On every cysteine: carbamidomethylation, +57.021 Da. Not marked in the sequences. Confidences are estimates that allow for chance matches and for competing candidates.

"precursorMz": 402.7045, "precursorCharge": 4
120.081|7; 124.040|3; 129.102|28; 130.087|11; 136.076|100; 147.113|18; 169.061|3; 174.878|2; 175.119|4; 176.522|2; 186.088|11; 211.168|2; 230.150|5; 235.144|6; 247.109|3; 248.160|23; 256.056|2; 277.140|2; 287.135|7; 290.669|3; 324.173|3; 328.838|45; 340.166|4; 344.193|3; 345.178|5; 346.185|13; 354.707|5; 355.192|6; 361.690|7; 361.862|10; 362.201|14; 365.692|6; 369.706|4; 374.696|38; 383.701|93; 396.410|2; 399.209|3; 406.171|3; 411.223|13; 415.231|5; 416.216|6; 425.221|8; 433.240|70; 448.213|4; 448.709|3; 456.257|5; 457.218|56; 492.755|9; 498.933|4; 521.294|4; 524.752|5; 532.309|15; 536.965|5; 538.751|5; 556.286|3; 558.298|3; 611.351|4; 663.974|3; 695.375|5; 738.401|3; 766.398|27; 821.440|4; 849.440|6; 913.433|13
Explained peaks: y1 +K (147.113), y2 +T (248.160), y3 +N (362.201), y4 +A (433.240), y5 +V (532.309), y6 +Y (695.375), b4 (521.294), b6++ +ST (355.192), b7 +G (766.398), b7++ (383.701), b8 +M[Oxidation] (913.433), b8++ (457.218), b9++ +Y (538.751), y1-H2O (129.102), y1-NH3 (130.087), y2-H2O (230.150), y3-H2O (344.193), y3-NH3 (345.178), y4-H2O (415.231), y4-NH3 (416.216), b2-NH3 (277.140), b6-H2O++ (346.185), b7-H2O++ (374.696), b8-H2O++ (448.213), b8-NH3++ (448.709), a7 (738.401), int AN (186.088), int ANT (287.135), Y immonium (136.076)
Sequence: HRLNSTGM[Oxidation]YVANTK (confident, 99%)
Chemical formula: C67H110N22O22S
Monoisotopic mass: 1606.7886 Da
Error: +0.2 ppm
Explained intensity: 75%
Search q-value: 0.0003

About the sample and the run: Digestion was done with trypsin. For these measurements the instrument was Orbitrap Exploris 480 and fragmentation was done by HCD.